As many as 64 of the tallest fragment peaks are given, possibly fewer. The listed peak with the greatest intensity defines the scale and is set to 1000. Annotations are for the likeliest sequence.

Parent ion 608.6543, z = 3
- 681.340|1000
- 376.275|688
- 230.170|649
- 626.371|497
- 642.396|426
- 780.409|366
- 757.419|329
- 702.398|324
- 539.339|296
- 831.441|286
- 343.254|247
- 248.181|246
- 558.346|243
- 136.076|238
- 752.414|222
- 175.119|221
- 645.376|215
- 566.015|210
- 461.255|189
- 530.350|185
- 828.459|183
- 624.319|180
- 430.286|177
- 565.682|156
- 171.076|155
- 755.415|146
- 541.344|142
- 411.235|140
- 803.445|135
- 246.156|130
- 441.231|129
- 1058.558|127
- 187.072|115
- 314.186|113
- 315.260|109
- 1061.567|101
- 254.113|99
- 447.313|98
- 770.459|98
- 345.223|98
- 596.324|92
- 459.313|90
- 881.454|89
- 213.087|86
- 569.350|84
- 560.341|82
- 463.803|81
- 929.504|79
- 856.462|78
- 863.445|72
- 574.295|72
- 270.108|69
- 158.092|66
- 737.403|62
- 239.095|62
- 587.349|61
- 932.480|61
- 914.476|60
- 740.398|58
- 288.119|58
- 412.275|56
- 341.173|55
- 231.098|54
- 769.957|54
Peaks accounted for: {"376.275": "y1", "539.339": "y2", "626.371": "y3", "755.415": "y4", "856.462": "y5", "461.255": "b3", "624.319": "b4", "681.340": "b5", "780.409": "b6", "881.454": "b7", "737.403": "y4-H2O", "863.445": "b7-H2O", "596.324": "a4", "752.414": "a6", "136.076": "immonium Y", "230.170": "cleaved tag"}
Likeliest peptide: [TMT6plex]-GSSYGVTSTESYK[TMT6plex]
How sure: 0.99
Modified residues: a TMT 6/10/11-plex tag on the N-terminus and a TMT 6/10/11-plex tag on K13
Calculated mass: 1822.9355 Da
Error: +3.1 ppm
Intensity explained: 43%
Backbone bonds with an ion: 10 of 12
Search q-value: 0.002
Protein's organism: Homo sapiens
Residues whose order the peaks leave open: G1-S3

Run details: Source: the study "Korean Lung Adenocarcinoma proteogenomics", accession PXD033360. The sample was taken from Homo sapiens. Experimental condition: material: lung tissue; clinical group: never-smoker lung adenocarcinoma without EGFR or ALK alteration; extract: tryptic peptides, high-pH reversed-phase fraction, global proteome; fraction: 14. The digest was prepared with trypsin. The peptide ions were fragmented by HCD; the mass spectrometer was Q Exactive.